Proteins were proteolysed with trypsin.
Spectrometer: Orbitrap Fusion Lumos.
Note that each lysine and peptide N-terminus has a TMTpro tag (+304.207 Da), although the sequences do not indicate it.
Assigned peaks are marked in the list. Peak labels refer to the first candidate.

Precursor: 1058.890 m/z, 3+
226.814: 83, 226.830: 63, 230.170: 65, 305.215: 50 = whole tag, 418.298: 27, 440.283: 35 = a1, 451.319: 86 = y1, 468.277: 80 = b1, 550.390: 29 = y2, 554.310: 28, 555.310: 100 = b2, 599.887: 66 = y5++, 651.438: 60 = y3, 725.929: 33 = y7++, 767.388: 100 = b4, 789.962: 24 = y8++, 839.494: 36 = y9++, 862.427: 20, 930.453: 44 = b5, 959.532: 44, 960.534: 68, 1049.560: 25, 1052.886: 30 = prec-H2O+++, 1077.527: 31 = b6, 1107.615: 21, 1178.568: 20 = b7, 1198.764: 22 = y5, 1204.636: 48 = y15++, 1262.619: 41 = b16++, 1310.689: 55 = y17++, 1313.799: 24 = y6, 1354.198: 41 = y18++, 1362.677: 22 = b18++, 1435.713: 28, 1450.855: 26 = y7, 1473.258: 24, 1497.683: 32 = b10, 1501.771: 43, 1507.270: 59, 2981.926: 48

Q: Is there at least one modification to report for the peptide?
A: Negative.

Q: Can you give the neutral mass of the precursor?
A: 3173.648 Da, obtained as 3 × (m/z − 1.00728).

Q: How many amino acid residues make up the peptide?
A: Its length is 19 residues.

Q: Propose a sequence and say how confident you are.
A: YSPDYFTFGDVQHDKDTVK (very strong, 99%)

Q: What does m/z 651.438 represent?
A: That peak, m/z 651.438, is y3: the last 3 residues (TVK), charge 1+.

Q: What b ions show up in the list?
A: b1, b2, b4, b5, b6, b7, b10, b16 and b18.

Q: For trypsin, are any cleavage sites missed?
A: Cleavage was missed after K15, for a total of 1.

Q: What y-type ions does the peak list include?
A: y1, y2, y3, y5, y6, y7, y8, y9, y15, y17 and y18.